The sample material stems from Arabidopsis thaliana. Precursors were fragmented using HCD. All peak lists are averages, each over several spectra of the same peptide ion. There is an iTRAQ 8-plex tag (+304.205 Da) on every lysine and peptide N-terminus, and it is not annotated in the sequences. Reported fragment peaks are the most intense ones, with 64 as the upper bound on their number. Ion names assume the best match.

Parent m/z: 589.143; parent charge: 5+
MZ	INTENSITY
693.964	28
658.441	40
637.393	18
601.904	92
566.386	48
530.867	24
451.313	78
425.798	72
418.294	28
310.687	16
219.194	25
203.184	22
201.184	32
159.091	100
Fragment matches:
| m/z | ion |
|---|---|
| 451.313 | y1 |
| 637.393 | y2 |
| 418.294 | b1 |
| 425.798 | b2++ |
| 530.867 | b4++ |
| 566.386 | b5++ |
| 601.904 | b6++ |
| 658.441 | b7++ |
| 693.964 | b8++ |
| 310.687 | y2-NH3++ |
| 159.091 | W immonium |
Candidate: IKPLAALAM[Oxidation]IDEGELDWK
Confidence: 95%
Other candidates: none
Backbone bonds with an ion: 9 of 17
Taxon: Arabidopsis thaliana
Order taken from the database: P3-L4, M9-D16